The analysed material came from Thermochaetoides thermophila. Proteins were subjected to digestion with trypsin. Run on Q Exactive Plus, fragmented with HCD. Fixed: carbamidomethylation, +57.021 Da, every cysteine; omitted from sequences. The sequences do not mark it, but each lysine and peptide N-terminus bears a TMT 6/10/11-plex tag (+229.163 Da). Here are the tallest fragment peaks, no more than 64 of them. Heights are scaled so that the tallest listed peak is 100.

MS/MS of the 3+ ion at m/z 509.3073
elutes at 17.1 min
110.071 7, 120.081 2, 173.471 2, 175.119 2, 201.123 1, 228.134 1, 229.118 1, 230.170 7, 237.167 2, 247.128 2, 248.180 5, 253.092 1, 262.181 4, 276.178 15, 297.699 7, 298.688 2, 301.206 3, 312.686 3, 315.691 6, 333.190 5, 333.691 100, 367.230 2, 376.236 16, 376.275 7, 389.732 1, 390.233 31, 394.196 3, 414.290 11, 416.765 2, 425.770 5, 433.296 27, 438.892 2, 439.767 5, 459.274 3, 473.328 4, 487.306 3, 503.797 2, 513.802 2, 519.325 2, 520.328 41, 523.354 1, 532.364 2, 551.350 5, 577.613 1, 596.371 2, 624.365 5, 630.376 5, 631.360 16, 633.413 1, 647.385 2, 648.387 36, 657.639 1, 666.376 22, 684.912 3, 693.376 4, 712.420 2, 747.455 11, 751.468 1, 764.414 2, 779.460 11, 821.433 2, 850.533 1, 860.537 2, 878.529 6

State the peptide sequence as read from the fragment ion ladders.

Charge 3+ and m/z 509.3073 put the neutral mass of the precursor at 1524.900 Da.

The y ions, taken from the C-terminus, build up from water plus a proton (19.018):
y1 376.275: +357.257 = K(+229.16)
y2 433.296: +57.021 = G
y3 520.328: +87.032 = S
y4 648.387: +128.059 = Q
y5 747.455: +99.068 = V
y6 860.537: +113.082 = L/I
From the last y ion to the intact peptide (MH+): 665.37 = an unread stretch

The b ladder begins at 1.007 (a proton) and is read from the N-terminus:
b1 301.206: +300.199 = A with the terminal +229.16
b2 414.290: +113.084 = L/I
b3 551.350: +137.060 = H
b4 666.376: +115.026 = D
b5 779.460: +113.084 = L/I
b6 878.529: +99.069 = V

The peptide that matches is ALHDLVQSGK, with a calculated mass of 1524.903 Da. The ladders do not distinguish L from I.

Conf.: 0.99
Annotated peaks: 110.071 [H immonium], 201.123 [int. DL-CO], 228.134 [int. VQ], 229.118 [int. DL], 230.170 [intact tag], 253.092 [int. HD], 276.178 [b3++], 301.206 [b1], 315.691 [y4-H2O++], 333.691 [b4++], 376.275 [y1], 390.233 [b5++], 414.290 [b2], 433.296 [y2], 439.767 [b6++], 503.797 [b7++], 520.328 [y3], 523.354 [a3], 551.350 [b3], 630.376 [y4-H2O], 631.360 [y4-NH3], 648.387 [y4], 666.376 [b4], 747.455 [y5], 751.468 [a5], 779.460 [b5], 850.533 [a6], 860.537 [y6], 878.529 [b6]